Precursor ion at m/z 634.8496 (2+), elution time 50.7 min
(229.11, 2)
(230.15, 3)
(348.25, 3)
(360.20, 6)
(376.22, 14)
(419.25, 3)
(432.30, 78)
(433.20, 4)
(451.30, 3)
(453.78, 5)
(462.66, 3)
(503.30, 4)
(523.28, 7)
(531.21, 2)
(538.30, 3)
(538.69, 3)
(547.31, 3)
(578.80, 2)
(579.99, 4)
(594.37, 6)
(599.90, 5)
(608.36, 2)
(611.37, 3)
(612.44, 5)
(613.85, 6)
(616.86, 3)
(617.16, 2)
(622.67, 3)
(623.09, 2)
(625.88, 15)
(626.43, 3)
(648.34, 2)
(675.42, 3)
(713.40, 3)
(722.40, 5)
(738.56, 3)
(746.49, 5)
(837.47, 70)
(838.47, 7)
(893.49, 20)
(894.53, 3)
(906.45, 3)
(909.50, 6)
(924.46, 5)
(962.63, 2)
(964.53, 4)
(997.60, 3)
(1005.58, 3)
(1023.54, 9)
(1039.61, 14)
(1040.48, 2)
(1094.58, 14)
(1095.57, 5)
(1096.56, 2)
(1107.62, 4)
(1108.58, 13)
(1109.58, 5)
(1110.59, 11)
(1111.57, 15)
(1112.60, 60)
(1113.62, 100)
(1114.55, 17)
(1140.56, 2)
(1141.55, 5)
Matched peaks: y4 (432.30); y5 +D (547.31); y6 +Q (675.42); y7 +A (746.49); y8 +F (893.49); b1 +(tmtpro)-A (376.22); b2 +F (523.28); b3 +A (594.37); b4 +Q (722.40); b5 +D (837.47); b6 +S (924.46); b7 +V (1023.54); b8 +A (1094.58); y2-NH3 (229.11); b6-H2O (906.45); b7-H2O (1005.58); a1 (348.25); prec-H2O++ (625.88); y4 isotope (433.20); b5 isotope (838.47); y8 isotope (894.53); b8 isotope (1095.57)
Candidate peptides: {"(tmtpro)-AFAQDSVAR": "99%"}
Mods: a TMTpro tag on the N-terminus
Monoisotopic mass: 1267.6845 Da
Mass error: +0.1 ppm
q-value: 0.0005
From protein: Lipoprotein, putative (KY5_1926, A0A291Q681)
Residues: 145-153
Protein's organism: Streptomyces formicae
Neutral mass: 1267.685 Da

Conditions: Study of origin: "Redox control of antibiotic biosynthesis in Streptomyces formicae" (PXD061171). Sample organism: Streptomyces formicae. Sample conditions: material: whole-cell biomass; medium: SFM agar; time: 5 days growth. Proteolysis was carried out with trypsin. The peptide ions were fragmented by CID; the mass spectrometer was Orbitrap Eclipse. Fragment masses are of low resolution, good to about 0.5 m/z.